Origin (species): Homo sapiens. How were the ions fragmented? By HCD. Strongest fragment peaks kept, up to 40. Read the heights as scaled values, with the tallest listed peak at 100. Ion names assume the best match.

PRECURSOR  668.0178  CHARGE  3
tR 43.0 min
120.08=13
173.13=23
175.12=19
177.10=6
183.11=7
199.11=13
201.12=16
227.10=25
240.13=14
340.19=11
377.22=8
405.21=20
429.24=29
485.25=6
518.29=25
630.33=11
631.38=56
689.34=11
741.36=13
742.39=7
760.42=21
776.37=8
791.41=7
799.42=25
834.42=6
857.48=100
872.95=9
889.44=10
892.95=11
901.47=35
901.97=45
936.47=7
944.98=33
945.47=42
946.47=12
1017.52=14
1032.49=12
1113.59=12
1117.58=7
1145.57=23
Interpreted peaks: 175.12 (y1 +R); 518.29 (y4 +LTE); 631.38 (y5 +L); 760.42 (y6 +E); 857.48 (y7 +P); 429.24 (y7++); 1113.59 (y10 +AGQ); 742.39 (y13++ +RVD); 872.95 (y16++ +FGG); 901.47 (y17++ +G); 944.98 (y18++ +S); 201.12 (b2 +LS); 405.21 (b4 +GF); 1017.52 (b11); 1145.57 (b12 +Q); 799.42 (b16++); 892.95 (y17-NH3++); 936.47 (y18-NH3++); 183.11 (b2-H2O); 240.13 (b3-H2O); 173.13 (a2); 377.22 (a4); 1117.58 (a12); 199.11 (internal PE-CO); 227.10 (internal PE); 340.19 (internal PEL); 120.08 (immonium F); 901.97 (y17++ iso1); 945.47 (y18++ iso1)
Suggested sequence: LSGFGGRVDAGQPELLTER
Confidence: 0.99
Lower-ranked matches: -
Molecular formula: C86H140N26O29 | Monoisotopic mass: 2001.0280 Da | Precursor error: +1.8 ppm | Share of listed intensity explained: 87% | Protein: DNA polymerase subunit gamma-2 (POLG2, Q9UHN1) | Species: Homo sapiens | Measured neutral mass: 2001.032 Da | Residues whose order the peaks leave open: R7-D9, A10-G11, T17-E18